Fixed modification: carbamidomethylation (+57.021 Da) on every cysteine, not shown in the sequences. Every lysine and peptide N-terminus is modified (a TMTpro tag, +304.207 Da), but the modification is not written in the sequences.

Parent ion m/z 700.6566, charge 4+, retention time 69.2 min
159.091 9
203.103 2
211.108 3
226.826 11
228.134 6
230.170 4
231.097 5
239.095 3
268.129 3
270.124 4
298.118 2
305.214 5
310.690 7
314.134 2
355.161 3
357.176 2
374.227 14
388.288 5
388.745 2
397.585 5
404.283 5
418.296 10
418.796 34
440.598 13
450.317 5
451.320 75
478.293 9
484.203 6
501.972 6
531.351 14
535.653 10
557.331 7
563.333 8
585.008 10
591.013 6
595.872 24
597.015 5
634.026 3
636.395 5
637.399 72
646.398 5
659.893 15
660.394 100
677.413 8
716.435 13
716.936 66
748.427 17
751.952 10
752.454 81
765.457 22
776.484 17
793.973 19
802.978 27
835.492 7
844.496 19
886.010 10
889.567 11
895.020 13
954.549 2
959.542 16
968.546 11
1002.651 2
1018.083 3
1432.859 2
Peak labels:
y1+ +K: 451.320
y2+ +W: 637.399
y3+ +Q: 765.457
b1+ +V: 404.283
b2++ +K: 418.796
b4++ +PQ: 531.351
b5++ +E: 595.872
b6++ +E: 660.394
b7+ +L: 1432.859
b7++: 716.936
b8++ +A: 752.454
b9++ +T: 802.978
b12++ +TTE: 968.546
b13++ +V: 1018.083
y2-NH3++: 310.690
y3-NH3+: 748.427
b9-H2O++: 793.973
b10-H2O++: 844.496
b11-H2O++: 895.020
b12-H2O++: 959.542
int(TT): 203.103
int(VQ): 228.134
int(TE): 231.097
int(PQE): 355.161
int(EVQ): 357.176
int(PQEE): 484.203
W immonium: 159.091
intact tag: 305.214
Possible peptides:
1) VKPQEELATTTEVQWK [0.99]
Mods: only the fixed ones
Formula: C108[13C]21H210N24[15N]6O37
Error: -1.0 ppm
Intensity explained: 72%
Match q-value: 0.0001
Residues whose order the peaks leave open: P3-Q4, T10-E12

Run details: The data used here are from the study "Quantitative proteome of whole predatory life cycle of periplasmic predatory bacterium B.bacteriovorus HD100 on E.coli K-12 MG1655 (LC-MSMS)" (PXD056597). Species: Bdellovibrio bacteriovorus HD100. Conditions of this sample: strain: HD100 and K-12 MG1655; material: cell pellet; genotype: wild type; medium: Ca/HEPES buffer. Cleavage enzyme: trypsin. MS used: Orbitrap Fusion Lumos.